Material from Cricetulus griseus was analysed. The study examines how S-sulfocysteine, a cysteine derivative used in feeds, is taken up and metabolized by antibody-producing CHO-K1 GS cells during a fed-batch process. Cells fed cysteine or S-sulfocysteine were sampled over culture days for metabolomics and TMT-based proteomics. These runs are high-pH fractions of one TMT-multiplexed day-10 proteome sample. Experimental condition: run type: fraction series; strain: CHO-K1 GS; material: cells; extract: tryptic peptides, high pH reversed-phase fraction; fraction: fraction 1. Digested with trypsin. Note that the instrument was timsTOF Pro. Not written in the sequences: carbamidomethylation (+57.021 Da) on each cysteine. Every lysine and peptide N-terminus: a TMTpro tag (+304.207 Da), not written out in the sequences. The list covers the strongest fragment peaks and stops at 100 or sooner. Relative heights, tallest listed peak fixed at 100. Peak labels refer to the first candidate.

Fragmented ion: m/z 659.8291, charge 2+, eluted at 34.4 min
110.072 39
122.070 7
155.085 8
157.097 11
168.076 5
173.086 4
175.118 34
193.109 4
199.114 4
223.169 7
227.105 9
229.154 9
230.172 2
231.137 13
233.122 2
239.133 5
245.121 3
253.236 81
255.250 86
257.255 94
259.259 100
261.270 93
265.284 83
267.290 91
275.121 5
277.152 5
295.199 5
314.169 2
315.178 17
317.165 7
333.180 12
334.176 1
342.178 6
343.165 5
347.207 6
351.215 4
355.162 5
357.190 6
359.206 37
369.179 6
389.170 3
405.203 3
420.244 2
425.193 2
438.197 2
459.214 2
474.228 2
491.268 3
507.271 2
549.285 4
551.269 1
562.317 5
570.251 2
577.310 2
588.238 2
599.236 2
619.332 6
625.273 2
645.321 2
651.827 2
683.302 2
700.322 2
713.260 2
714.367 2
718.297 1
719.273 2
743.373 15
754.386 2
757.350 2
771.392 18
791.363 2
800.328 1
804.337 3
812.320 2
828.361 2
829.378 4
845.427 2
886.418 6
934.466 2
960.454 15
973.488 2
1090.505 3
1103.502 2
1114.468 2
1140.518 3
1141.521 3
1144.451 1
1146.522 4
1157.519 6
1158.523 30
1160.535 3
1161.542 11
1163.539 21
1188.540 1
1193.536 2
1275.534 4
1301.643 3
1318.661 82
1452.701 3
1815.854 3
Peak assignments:
* 175.118 = y(1) +R
* 359.206 = y(3) +PS
* 474.228 = y(4) +D
* 700.322 = y(6) +PE
* 757.350 = y(7) +G
* 562.317 = b(3) +GEA
* 619.332 = b(4) +G
* 845.427 = b(6) +PE
* 960.454 = b(7) +D
* 245.121 = y(2)-NH3
* 342.178 = y(3)-NH3
* 683.302 = y(6)-NH3
Candidate sequences: {"GEAGPEDPSR": 0.55}